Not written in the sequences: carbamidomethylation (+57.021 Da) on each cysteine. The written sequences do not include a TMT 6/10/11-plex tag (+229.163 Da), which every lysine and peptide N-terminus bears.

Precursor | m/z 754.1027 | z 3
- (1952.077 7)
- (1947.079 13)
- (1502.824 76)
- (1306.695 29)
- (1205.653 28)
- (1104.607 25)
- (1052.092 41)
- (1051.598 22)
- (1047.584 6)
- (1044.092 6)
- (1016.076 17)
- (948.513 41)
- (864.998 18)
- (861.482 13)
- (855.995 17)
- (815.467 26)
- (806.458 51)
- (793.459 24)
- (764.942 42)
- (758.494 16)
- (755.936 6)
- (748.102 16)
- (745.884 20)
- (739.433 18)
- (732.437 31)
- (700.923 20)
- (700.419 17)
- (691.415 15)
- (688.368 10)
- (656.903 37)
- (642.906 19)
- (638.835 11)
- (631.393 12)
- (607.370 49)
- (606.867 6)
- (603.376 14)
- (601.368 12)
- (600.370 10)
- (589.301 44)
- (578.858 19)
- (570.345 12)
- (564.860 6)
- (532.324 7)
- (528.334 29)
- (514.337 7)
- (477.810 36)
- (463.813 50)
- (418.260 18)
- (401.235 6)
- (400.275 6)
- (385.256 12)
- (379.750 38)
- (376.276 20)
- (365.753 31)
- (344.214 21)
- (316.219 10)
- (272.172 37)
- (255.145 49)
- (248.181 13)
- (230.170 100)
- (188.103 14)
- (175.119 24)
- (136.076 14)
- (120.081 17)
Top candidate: NGKPVTTGVSETVFLPR
Match confidence: 90%
Modified residues: only the fixed ones
Molecular formula: C96[13C]8H172N24[15N]2O29
Monoisotopic mass: 2259.2993 Da
Error: -5.7 ppm
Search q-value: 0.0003
From protein: HLA class II histocompatibility antigen, DR alpha chain (HLA-DRA, P01903)
Position in protein: 149-165
Observed mass: 2259.286 Da
Interpreted peaks: 120.081 -> imm(F), 175.119 -> y1, 230.170 -> intact tag, 255.145 -> y2-NH3, 272.172 -> y2, 316.219 -> a1, 344.214 -> b1, 379.750 -> b3^2, 385.256 -> y3, 401.235 -> b2, 477.810 -> b5^2, 528.334 -> b6^2, 532.324 -> y4, 570.345 -> b7-NH3^2, 578.858 -> b7^2, 607.370 -> b8^2, 631.393 -> y5, 656.903 -> b9^2, 691.415 -> b10-H2O^2, 700.419 -> b10^2, 700.923 -> b10^2 13C, 732.437 -> y6, 748.102 -> precursor-H2O^3, 755.936 -> b11-H2O^2, 758.494 -> b3, 764.942 -> b11^2, 806.458 -> b12-H2O^2, 815.467 -> b12^2, 855.995 -> b13-H2O^2, 861.482 -> y7, 864.998 -> b13^2, 948.513 -> y8, 1047.584 -> y9, 1104.607 -> y10, 1205.653 -> y11, 1306.695 -> y12, 1502.824 -> y14

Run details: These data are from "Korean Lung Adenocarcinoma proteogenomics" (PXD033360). The biological source of the sample is Homo sapiens. Conditions of this sample: material: lung tissue; clinical group: never-smoker lung adenocarcinoma without EGFR or ALK alteration; extract: tryptic peptides, high-pH reversed-phase fraction, global proteome; fraction: 11. Peptides were generated by digestion with trypsin. The instrument in this experiment was Q Exactive; ions were fragmented by HCD.